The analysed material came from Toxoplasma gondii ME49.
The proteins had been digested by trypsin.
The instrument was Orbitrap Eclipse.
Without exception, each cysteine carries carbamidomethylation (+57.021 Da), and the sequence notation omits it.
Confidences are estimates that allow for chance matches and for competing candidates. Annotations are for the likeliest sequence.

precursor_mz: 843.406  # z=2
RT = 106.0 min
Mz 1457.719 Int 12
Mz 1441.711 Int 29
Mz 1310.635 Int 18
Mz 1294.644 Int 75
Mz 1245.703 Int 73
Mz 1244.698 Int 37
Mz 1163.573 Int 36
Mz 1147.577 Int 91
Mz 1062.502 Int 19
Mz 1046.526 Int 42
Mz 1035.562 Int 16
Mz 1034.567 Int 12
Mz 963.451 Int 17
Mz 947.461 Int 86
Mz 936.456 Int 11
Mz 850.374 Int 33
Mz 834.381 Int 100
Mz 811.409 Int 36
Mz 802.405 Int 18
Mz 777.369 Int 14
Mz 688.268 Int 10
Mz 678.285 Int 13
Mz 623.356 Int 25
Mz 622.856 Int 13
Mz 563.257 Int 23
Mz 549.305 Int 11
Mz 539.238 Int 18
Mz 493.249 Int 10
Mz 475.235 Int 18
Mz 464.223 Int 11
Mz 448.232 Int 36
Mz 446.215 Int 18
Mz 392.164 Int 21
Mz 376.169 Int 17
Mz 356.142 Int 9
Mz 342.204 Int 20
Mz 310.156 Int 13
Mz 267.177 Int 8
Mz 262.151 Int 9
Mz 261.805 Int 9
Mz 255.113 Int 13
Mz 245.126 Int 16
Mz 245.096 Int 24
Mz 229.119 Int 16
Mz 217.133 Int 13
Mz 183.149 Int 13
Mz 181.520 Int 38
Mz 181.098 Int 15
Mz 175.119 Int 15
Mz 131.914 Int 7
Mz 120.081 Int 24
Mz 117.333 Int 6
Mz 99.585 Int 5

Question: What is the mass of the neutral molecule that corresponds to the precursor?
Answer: Mass (neutral) 1684.797 Da, computed as (m/z − 1.00728) × 2.

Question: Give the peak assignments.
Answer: [(175.119, "y1"), (262.151, "y2"), (448.232, "y3"), (563.257, "y4"), (678.285, "y5"), (834.381, "y7"), (947.461, "y8"), (1046.526, "y9"), (1147.577, "y10"), (1294.644, "y11"), (1441.711, "y12"), (245.096, "b2"), (392.164, "b3"), (539.238, "b4"), (245.126, "y2-NH3"), (181.098, "b2-CH4SO"), (475.235, "b4-CH4SO"), (811.409, "prec-CH4SO^2"), (120.081, "imm(F)")]

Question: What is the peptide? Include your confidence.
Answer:
1) M[+15.9949]PFFTVLGVDDWSR 0.99

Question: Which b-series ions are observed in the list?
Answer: b2, b3 and b4.

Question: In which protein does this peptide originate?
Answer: acid phosphatase (GAP50, A0A125YT84), residues 122 to 135.

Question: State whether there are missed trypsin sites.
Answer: No site was missed.

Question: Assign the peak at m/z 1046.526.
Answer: m/z 1046.526 is identified as y9, representing the last 9 residues (VLGVDDWSR), charge 1+.